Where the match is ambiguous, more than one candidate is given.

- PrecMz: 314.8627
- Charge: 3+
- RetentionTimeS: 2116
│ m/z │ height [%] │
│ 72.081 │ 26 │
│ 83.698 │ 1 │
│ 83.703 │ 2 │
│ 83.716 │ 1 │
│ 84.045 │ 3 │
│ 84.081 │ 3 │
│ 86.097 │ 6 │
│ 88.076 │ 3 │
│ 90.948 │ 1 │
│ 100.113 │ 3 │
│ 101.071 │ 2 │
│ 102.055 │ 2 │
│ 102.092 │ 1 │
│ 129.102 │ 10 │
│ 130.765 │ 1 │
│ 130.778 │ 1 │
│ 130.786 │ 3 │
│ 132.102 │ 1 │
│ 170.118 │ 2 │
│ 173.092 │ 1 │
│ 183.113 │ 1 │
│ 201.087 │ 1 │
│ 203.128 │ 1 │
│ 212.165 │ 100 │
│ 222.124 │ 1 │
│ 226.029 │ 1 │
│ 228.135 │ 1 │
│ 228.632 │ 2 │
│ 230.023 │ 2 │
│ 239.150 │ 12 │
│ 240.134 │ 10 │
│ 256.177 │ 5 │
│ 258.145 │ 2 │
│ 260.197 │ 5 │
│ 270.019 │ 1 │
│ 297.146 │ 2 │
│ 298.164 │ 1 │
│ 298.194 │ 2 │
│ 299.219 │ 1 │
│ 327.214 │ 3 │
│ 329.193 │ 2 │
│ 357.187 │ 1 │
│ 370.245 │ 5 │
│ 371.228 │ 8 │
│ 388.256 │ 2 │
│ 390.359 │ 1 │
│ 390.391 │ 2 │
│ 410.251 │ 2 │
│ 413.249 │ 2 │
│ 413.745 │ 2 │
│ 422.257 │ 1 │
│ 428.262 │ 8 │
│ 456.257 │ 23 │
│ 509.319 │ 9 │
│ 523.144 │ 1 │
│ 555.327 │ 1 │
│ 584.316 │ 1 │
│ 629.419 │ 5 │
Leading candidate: VRAEVQKL
Probability: 0.99
Modifications: none; Calculated monoisotopic mass: 941.5658 Da; Precursor mass error: +0.5 ppm; Share of listed intensity explained: 41%; Backbone bonds with an ion: 7 of 7; Protein match: Eukaryotic initiation factor 4A-I (EIF4A1, P60842); Location: 140-147
Peak labels: V immonium (72.081), E-H2O immonium (84.045), K-NH3 immonium (84.081), L/I immonium (86.097), Q immonium (101.071), E immonium (102.055), y1+ (132.102), b4++ (228.632), b2-NH3+ (239.150), b2+ (256.177), y2+ (260.197), a3+ (299.219), b3+ (327.214), int RAE (357.187), y3-H2O+ (370.245), y3-NH3+ (371.228), y3+ (388.256), y7-H2O++ (413.249), y7-NH3++ (413.745), y7++ (422.257), a4+ (428.262), b4+ (456.257), b5+ (555.327)

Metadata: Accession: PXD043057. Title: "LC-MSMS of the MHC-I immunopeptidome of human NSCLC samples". The sample is from Homo sapiens. Recorded for this sample: material: lung tumor tissue; clinical group: non-small cell lung carcinoma; extract: MHC class I immunoprecipitation (W6/32), eluted peptides. Take into account that no protease digestion was applied to these peptides. Acquired on orbitrap.